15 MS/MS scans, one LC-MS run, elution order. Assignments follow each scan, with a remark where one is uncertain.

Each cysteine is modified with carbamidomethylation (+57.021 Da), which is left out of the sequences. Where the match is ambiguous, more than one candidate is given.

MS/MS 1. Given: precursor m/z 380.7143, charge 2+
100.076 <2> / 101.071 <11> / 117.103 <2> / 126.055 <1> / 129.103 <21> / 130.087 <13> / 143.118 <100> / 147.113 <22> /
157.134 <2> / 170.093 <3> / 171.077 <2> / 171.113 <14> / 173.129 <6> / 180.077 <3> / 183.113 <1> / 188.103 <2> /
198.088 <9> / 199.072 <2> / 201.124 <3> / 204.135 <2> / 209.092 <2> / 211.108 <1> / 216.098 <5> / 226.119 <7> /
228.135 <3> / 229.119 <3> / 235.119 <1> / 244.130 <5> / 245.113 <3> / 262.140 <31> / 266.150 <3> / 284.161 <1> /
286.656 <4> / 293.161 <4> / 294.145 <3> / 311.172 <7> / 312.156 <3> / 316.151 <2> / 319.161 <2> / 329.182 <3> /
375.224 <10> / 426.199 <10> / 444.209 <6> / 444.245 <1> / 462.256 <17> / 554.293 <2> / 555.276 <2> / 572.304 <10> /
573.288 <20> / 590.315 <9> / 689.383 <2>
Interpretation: AVQSLDK
Est. probability: 0.90
Intensity explained: 85%
Annotation: y1 147.113; y2 262.140; y3 375.224; y4 462.256; y5 590.315; y6 689.383; b2 171.113; y1-H2O 129.103; y1-NH3 130.087; y2-H2O 244.130; y2-NH3 245.113; y4-H2O 444.245; y5-H2O 572.304; y5-NH3 573.288; y5-H2O^2 286.656; a2 143.118; internal SL-CO 173.129; internal SL-H2O 183.113; internal QS-CO 188.103; internal QS-H2O 198.088; internal SL 201.124; internal QS 216.098; internal VQ 228.135; internal LD 229.119; internal QSL-H2O 311.172; internal SLD 316.151; internal QSL 329.182; internal QSLD 444.209; immonium Q 101.071

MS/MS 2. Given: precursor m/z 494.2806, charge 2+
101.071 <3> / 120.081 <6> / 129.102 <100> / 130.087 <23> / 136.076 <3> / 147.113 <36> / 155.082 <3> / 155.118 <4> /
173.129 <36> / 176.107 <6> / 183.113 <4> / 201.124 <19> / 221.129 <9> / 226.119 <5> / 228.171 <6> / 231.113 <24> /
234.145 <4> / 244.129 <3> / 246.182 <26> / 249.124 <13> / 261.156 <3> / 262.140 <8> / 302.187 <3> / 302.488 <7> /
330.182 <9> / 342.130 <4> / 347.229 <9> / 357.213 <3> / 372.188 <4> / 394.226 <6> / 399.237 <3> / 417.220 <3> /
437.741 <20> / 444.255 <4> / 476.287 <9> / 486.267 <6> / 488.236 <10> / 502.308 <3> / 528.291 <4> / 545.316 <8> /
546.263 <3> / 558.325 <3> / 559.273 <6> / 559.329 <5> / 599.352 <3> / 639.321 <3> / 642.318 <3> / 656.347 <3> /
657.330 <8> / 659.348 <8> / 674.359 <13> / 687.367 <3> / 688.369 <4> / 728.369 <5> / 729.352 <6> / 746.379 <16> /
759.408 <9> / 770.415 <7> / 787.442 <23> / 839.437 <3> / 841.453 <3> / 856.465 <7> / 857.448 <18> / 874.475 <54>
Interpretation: ISLERQNK
Est. probability: 0.99
Intensity explained: 62%
Annotation: y1 147.113; y2 261.156; y4 545.316; y5 674.359; y6 787.442; y6^2 394.226; y7 874.475; y7^2 437.741; b2 201.124; b5 599.352; b7 841.453; y1-H2O 129.102; y1-NH3 130.087; y2-NH3 244.129; y3-NH3 372.188; y4-NH3 528.291; y5-H2O 656.347; y5-NH3 657.330; y6-NH3 770.415; y7-H2O 856.465; y7-NH3 857.448; b2-H2O 183.113; a2 173.129; internal LER 399.237; internal SLER 486.267; immonium Q 101.071

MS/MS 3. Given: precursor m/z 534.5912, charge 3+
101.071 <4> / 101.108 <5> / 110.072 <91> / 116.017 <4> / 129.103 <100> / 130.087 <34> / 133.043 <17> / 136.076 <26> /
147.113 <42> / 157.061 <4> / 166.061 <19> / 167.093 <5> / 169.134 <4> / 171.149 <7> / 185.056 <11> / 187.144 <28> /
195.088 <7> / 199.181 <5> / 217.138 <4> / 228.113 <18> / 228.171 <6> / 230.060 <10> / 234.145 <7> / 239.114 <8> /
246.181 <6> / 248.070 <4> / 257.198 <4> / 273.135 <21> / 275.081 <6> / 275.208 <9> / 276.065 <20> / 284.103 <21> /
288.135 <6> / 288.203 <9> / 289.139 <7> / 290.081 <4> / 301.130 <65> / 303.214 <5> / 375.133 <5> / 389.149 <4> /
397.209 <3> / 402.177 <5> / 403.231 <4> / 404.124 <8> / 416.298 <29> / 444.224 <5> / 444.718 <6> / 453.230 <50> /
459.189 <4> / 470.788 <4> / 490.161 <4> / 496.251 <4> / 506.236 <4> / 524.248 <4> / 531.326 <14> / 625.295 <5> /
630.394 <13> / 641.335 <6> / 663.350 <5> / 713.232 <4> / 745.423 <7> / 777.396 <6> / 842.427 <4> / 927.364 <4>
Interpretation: no confident match

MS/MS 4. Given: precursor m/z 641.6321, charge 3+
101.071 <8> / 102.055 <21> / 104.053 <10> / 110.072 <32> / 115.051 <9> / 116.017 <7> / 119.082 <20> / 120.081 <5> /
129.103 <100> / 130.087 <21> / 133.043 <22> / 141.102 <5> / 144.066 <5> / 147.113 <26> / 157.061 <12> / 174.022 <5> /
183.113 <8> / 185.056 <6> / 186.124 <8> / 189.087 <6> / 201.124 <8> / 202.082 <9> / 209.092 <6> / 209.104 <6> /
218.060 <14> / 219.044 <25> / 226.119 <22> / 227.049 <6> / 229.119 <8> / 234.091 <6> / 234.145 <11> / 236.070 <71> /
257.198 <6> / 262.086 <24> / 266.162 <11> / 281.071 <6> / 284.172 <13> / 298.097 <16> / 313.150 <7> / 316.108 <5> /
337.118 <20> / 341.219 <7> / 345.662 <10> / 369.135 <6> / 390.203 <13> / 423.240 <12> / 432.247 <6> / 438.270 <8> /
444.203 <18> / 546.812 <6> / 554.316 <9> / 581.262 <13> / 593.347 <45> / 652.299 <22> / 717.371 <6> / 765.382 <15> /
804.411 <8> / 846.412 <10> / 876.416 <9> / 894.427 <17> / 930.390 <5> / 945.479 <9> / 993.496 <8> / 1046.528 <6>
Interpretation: no confident match

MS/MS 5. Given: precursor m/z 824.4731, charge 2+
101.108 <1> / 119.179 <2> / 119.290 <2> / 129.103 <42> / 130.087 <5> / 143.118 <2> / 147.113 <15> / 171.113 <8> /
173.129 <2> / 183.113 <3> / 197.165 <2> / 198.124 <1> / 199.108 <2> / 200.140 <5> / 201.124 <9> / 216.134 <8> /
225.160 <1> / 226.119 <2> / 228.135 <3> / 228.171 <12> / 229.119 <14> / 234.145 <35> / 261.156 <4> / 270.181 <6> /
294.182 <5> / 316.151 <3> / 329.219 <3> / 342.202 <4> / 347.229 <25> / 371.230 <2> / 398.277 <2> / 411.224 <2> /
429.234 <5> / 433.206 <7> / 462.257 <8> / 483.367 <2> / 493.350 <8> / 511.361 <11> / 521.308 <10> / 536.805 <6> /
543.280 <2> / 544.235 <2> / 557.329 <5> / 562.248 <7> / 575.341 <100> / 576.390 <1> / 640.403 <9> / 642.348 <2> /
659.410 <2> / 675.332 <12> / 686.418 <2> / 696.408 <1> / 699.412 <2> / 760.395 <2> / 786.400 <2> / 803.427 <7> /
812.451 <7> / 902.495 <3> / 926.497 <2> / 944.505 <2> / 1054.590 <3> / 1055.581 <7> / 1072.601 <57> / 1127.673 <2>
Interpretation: KIDISAIM[+15.9949]SVNLSLK
Est. probability: 0.30
Annotation: y1 147.113; y3 347.229; b5 557.329; b7^2 371.230; y1-H2O 129.103; y1-NH3 130.087; b2-NH3 225.160; b12-H2O^2 642.348; a1 101.108; a3 329.219

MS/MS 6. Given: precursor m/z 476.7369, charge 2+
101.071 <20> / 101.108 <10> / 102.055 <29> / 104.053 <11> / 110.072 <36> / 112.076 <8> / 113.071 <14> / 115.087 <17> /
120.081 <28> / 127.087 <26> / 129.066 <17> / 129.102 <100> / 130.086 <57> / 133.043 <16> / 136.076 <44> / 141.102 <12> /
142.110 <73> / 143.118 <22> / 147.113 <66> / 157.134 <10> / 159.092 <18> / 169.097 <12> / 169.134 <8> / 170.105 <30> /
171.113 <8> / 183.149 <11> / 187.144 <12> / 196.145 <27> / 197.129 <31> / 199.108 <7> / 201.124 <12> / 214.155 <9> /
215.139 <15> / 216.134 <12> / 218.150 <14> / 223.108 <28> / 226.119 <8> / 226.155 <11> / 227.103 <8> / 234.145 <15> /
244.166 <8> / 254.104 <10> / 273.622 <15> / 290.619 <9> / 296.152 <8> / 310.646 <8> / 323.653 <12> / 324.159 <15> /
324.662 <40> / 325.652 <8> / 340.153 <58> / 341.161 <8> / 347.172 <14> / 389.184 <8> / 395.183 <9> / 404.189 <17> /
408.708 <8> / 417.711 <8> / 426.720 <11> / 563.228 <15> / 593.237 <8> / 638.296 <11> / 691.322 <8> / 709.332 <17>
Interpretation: unassigned

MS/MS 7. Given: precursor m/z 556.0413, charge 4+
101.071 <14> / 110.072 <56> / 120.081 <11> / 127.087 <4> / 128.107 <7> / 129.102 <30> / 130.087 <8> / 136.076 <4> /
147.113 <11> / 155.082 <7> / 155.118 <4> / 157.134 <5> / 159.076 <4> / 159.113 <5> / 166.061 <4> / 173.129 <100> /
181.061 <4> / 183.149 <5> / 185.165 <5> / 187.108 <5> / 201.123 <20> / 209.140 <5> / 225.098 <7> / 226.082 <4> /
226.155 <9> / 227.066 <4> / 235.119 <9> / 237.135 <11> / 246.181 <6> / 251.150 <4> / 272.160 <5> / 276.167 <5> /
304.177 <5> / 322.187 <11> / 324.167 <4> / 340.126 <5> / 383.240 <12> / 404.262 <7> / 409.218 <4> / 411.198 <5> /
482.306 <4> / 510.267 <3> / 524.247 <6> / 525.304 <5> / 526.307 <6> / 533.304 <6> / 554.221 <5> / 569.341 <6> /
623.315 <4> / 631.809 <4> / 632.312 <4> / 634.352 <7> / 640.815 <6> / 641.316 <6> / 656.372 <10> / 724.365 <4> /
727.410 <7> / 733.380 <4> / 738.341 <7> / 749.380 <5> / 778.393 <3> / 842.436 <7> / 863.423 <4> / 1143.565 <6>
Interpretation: not identified
Seems to contain ions of: TVAIHSDVDASSVHVK [z=3] - y1 147.113; b2 201.123; y2 246.181; b3 272.160; y3 383.240; y4 482.306; y5 569.341; y6 656.372; b7 724.365; y7 727.410; y8 842.436; y11 1143.565

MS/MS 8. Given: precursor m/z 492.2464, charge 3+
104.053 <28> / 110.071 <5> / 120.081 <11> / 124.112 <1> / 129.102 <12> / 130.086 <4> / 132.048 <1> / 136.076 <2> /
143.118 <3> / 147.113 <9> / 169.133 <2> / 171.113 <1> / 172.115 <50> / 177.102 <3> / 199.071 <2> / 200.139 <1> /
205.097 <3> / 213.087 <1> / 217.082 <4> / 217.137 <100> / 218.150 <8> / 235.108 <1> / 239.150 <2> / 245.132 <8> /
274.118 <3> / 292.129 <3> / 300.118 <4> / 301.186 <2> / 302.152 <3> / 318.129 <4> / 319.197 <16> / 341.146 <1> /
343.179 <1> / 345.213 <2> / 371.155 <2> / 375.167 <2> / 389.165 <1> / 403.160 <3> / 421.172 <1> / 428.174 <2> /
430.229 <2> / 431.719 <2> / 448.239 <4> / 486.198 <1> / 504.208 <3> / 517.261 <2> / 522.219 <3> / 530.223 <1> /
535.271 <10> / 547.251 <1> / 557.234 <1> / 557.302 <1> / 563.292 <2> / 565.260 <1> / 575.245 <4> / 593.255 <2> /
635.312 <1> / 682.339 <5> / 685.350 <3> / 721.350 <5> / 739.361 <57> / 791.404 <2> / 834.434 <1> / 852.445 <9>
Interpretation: no confident match

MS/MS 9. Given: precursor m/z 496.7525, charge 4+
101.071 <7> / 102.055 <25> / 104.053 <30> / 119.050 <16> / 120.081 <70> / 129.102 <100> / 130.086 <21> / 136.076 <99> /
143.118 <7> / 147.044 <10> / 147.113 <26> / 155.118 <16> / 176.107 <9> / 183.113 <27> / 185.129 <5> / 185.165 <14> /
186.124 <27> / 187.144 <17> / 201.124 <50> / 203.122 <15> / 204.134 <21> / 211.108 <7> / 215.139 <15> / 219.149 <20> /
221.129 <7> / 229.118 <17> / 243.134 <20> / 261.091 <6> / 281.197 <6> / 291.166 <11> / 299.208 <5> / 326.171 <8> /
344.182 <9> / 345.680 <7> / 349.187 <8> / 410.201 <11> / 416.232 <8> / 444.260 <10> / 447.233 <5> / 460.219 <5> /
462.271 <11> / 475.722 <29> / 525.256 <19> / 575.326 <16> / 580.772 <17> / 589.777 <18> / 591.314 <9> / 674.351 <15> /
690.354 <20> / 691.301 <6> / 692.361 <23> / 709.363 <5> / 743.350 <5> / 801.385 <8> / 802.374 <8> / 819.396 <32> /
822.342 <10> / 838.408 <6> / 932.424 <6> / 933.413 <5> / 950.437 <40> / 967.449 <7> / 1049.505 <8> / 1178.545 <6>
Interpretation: unidentified

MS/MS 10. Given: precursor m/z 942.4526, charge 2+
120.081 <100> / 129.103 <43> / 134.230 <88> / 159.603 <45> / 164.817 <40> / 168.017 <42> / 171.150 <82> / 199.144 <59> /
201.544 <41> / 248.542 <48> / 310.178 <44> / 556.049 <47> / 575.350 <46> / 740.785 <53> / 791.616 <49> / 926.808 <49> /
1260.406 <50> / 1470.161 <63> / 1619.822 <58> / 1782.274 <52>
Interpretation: no reliable match

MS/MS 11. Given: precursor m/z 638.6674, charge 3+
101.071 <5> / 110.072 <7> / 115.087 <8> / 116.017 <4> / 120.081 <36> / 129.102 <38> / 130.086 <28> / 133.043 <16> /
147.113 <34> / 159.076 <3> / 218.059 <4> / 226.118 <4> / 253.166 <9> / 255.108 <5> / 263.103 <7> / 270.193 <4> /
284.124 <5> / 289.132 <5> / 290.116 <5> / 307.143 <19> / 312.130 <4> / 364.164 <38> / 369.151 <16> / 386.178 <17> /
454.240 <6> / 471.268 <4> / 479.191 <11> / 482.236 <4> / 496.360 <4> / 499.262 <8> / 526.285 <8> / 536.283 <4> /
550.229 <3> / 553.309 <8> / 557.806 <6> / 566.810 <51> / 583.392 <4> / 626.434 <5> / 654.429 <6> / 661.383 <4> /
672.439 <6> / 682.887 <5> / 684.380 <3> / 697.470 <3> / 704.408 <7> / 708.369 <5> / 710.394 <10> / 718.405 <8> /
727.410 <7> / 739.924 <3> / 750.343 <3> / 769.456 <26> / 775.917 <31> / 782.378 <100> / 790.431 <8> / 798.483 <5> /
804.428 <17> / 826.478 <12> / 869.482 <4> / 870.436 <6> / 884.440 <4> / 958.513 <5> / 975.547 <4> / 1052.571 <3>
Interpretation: unassigned

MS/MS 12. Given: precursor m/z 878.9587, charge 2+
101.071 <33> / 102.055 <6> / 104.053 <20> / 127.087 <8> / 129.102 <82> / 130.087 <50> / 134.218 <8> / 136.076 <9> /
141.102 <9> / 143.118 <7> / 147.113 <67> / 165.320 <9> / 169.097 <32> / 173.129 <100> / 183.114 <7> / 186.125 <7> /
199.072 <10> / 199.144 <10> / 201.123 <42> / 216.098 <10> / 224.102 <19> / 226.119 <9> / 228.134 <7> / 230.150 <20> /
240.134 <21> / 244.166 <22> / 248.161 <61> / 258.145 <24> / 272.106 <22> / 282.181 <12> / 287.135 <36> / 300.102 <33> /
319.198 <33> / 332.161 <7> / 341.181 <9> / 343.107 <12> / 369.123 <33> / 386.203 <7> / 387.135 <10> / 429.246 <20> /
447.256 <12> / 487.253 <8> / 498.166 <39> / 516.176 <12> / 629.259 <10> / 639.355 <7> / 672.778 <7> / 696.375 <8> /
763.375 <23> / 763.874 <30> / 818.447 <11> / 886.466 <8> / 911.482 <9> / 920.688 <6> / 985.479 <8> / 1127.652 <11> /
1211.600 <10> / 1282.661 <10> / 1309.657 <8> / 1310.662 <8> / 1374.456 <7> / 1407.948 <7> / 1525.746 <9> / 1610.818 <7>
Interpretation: unidentified

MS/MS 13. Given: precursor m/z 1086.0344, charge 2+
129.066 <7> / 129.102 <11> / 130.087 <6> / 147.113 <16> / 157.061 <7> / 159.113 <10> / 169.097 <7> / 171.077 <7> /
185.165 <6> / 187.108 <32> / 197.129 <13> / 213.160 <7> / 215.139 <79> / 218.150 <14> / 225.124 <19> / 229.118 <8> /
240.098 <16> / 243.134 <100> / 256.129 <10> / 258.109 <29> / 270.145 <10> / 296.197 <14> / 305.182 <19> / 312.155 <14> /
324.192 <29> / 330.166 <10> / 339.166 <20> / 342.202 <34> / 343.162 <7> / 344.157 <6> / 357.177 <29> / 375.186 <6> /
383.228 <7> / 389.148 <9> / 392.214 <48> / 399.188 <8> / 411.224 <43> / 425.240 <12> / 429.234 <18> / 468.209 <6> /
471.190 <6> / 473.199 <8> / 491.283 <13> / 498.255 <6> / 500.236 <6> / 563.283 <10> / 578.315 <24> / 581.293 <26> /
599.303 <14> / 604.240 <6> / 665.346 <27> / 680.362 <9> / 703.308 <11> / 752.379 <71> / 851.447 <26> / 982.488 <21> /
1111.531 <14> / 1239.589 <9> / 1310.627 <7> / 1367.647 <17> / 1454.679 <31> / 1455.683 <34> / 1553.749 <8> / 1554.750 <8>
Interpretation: no confident match

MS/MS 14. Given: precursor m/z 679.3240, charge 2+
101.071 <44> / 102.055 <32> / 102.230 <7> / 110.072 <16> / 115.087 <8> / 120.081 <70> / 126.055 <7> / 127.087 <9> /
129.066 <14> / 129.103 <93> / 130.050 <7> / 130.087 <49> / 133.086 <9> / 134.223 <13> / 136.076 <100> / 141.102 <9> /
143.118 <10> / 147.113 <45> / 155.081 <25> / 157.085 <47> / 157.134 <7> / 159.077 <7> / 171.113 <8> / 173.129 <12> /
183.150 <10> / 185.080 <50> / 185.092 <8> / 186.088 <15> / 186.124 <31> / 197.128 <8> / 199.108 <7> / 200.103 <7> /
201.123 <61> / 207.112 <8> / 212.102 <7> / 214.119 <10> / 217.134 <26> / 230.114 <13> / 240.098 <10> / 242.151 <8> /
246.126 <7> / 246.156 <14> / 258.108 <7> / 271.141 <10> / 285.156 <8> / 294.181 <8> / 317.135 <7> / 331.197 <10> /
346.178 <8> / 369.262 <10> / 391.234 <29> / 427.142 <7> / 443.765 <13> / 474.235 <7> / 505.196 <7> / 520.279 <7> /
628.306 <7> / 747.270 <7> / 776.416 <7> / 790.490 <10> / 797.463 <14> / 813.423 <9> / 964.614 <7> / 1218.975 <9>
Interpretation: none found

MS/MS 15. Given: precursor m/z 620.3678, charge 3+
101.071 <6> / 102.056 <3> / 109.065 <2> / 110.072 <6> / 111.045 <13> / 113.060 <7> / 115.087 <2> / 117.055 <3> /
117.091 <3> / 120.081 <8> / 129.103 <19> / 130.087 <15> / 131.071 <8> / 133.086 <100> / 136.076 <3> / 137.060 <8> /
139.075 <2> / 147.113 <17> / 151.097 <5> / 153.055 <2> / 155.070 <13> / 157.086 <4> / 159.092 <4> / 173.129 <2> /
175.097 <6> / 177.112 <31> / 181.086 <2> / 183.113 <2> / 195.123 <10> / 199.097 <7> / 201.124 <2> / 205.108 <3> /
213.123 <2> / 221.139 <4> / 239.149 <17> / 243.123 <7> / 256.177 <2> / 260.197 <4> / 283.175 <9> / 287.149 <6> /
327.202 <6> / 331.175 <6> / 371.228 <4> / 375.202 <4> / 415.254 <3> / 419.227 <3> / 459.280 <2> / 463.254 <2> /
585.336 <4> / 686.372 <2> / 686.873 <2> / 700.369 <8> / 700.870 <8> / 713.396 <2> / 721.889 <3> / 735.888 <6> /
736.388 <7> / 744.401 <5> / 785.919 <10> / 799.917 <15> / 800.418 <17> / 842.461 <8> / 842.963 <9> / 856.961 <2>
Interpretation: unidentified

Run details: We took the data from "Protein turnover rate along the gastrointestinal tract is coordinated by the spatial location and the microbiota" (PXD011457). Taxon: Mus musculus. The protease used was trypsin. Peptides were fragmented with HCD.